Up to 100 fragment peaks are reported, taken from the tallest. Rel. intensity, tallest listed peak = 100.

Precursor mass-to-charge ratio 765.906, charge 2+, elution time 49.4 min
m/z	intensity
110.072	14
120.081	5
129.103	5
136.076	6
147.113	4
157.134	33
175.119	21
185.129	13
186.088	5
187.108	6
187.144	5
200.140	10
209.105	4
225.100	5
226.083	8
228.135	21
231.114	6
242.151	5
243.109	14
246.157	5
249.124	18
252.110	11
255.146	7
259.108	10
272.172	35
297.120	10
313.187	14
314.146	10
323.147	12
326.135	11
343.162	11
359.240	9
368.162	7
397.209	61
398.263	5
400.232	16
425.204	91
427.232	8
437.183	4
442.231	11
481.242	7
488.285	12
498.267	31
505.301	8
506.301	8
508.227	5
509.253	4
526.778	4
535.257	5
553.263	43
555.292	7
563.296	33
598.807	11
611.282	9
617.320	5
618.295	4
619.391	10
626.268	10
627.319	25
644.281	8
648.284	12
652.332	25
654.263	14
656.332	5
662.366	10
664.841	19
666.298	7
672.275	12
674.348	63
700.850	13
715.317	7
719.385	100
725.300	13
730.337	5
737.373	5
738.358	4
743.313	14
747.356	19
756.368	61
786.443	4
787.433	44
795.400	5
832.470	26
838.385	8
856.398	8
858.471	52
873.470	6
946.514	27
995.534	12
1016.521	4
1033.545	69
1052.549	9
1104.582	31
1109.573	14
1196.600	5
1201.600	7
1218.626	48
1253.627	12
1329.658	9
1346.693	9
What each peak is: 136.076 immonium Y, 157.134 a2, 175.119 y1, 185.129 b2, 255.146 y2-17, 272.172 y2, 313.187 b3, 314.146 internal-QNA, 400.232 y3, 427.232 b4, 481.242 b5-17, 498.267 b5, 563.296 y4, 662.366 y5, 664.841 y12-18^2, 719.385 y6, 795.400 b8-17, 832.470 y7, 946.514 y8, 1016.521 y9-17, 1033.545 y9, 1104.582 y10, 1201.600 y11-17, 1218.626 y11, 1329.658 y12-17, 1346.693 y12
Possible identities:
1. AIQNASNIGVYQPR (secure)
Chemical formula: C66H107N21O21
Share of listed intensity explained: 37%
Protein match: beta-galactosidase (PBR_1221, D8DV21)
Protein positions: 860-873
Taxon: Segatella baroniae
Residues whose order the peaks leave open: A1-I2

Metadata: Origin (species): Segatella baroniae B14. Experimental condition: strain: B14; material: cells; medium: M2-B. The protein sample was treated with trypsin for digestion. How were the spectra acquired? On Q Exactive HF, using HCD.